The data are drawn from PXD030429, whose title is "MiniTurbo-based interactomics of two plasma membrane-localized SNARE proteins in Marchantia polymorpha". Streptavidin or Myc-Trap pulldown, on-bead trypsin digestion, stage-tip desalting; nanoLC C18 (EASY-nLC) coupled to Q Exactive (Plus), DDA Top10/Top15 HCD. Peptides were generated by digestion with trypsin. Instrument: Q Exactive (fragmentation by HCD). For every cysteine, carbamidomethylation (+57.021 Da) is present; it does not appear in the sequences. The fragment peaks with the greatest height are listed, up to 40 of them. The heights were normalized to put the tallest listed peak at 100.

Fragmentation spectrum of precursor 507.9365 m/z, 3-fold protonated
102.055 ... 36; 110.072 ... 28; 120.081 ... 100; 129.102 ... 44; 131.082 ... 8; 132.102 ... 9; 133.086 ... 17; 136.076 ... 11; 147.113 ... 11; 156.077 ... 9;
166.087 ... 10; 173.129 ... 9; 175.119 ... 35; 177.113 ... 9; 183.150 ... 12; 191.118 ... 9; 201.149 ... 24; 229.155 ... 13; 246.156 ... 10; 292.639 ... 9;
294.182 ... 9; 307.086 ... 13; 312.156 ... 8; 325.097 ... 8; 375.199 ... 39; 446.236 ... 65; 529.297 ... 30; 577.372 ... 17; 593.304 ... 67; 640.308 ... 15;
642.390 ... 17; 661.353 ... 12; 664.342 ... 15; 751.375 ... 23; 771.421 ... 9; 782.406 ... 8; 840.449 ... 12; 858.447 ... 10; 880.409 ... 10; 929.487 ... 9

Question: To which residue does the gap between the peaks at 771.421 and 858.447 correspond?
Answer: The peaks are 87.026 apart, matching serine (S) with residue mass 87.032.

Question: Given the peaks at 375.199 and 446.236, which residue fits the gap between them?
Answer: The two peaks differ by 71.037; this matches alanine (A), residue mass 71.037.

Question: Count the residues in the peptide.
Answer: 14 residues long.

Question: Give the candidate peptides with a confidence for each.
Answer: KATEVLESAFAAER
Reliability: 0.99

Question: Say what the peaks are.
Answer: immonium E (102.055) | immonium F (120.081) | y(1) (175.119) | y(3) (375.199) | y(4) (446.236) | b(5) (529.297) | y(5) (593.304) | b(6) (642.390) | y(6) (664.342) | y(7) (751.375) | b(7) (771.421) | b(8)-18 (840.449) | b(8) (858.447) | y(8) (880.409) | b(9) (929.487)

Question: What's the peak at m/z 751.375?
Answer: The signal at m/z 751.375 corresponds to y(7), namely the last 7 residues (SAFAAER), charge 1+.